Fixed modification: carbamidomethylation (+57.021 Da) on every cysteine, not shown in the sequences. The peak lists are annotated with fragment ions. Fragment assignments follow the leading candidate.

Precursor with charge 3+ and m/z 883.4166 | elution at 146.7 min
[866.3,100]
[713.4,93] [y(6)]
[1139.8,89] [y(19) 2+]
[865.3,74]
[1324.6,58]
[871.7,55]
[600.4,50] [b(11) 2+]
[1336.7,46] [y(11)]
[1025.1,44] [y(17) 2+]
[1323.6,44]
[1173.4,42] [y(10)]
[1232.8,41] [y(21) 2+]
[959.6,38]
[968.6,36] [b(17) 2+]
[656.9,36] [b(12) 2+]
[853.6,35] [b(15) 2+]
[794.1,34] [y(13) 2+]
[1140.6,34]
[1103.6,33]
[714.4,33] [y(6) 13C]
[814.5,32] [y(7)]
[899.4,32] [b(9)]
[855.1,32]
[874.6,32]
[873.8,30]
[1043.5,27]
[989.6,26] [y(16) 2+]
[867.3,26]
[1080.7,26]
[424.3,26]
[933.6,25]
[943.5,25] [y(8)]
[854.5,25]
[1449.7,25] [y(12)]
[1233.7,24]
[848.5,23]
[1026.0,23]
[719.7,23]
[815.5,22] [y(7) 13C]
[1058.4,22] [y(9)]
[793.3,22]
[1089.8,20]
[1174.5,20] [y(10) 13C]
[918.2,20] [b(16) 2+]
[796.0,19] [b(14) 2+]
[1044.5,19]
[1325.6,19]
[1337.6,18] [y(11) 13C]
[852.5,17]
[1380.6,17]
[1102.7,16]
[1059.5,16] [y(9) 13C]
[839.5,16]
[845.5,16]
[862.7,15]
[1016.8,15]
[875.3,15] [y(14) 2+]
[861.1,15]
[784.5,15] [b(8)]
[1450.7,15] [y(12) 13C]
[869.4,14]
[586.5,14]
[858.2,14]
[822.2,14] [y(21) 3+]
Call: SPGETQALDYHLYDDETPLSQLR (prob. 0.99)
Modified residues: none
Elemental formula: C115H174N30O42
Monoisotopic mass: 2647.2402 Da
Backbone bonds with an ion: 14 of 22
Observed mass: 2647.228 Da

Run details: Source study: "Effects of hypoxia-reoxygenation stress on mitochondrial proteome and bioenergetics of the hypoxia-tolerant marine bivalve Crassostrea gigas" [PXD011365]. The material is from Magallana gigas. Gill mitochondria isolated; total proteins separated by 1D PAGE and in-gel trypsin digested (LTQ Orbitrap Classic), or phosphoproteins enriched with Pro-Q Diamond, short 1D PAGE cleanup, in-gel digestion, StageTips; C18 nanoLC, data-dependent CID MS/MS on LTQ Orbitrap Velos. Conditions of this sample: material: gill mitochondria; extract: phosphoprotein-enriched mitochondrial proteins. Proteolytic enzyme: trypsin. Peptide fragmentation: CID. Fragment masses are of low resolution, good to about 0.5 m/z.